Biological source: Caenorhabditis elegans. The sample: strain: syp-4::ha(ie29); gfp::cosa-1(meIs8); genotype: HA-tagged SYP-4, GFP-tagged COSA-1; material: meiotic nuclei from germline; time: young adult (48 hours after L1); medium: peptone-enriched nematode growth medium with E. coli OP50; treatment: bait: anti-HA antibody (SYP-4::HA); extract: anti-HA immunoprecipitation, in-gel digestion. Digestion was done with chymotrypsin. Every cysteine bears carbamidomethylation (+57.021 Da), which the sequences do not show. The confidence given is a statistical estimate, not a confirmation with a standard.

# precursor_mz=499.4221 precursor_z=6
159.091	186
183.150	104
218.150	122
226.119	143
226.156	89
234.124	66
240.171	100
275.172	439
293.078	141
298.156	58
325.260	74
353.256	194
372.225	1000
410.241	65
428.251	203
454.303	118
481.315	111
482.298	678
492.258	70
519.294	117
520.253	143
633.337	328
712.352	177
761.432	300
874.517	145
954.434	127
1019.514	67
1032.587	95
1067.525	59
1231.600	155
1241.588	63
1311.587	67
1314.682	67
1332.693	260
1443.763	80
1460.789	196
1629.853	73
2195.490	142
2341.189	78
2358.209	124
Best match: NPDGIHPKELEDWKDANGTIKNFPGAK [90%]
Mass error: +0.1 ppm
Intensity explained: 61%
Bonds covered: 11 of 26
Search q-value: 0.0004
Taxon: Caenorhabditis elegans
Peptide ends: one end was not made by the enzyme
Residues the ladder does not order: N1-H6, P7-W13, D15-N17, G18-T19, A26-K27
Identified fragments:
- 159.091: immonium W
- 218.150: y2
- 226.119: internal PGA
- 226.156: internal PK
- 275.172: y3
- 372.225: y4
- 492.258: internal HPKE
- 519.294: y5
- 520.253: internal PDGIH
- 633.337: y6
- 712.352: internal PKELED
- 761.432: y7
- 874.517: y8
- 1032.587: y10
- 1314.682: y13-H2O
- 1332.693: y13
- 1443.763: y14-NH3
- 1460.789: y14
- 1629.853: y15-NH3
- 2358.209: y21